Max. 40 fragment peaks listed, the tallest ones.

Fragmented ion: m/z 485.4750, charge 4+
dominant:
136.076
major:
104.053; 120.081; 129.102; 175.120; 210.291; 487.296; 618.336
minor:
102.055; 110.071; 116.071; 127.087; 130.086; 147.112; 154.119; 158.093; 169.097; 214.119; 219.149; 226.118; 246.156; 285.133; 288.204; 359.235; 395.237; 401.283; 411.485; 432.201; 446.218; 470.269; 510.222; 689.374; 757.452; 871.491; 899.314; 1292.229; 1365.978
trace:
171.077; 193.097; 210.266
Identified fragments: 175.120 [y1], 246.156 [y2], 359.235 [y3], 487.296 [y4], 618.336 [y5], 689.374 [y6], 158.093 [y1-NH3], 470.269 [y4-NH3], 226.118 [b2-H2O], 104.053 [immonium M], 110.071 [immonium H], 136.076 [immonium Y]
ID: DKTHGDYSTNMAMQLAR - high, 90%
Modified residues: none
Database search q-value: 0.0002
Protein match: Arginine--tRNA ligase (argS, P46906)
Residues: 40-56
Taxon: Bacillus subtilis
Measured neutral mass: 1937.871 Da

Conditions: Source species: Bacillus subtilis subsp. subtilis str. 168. Recorded for this sample: strain: 168. Cleavage enzyme: trypsin. The instrument in this experiment was Q Exactive.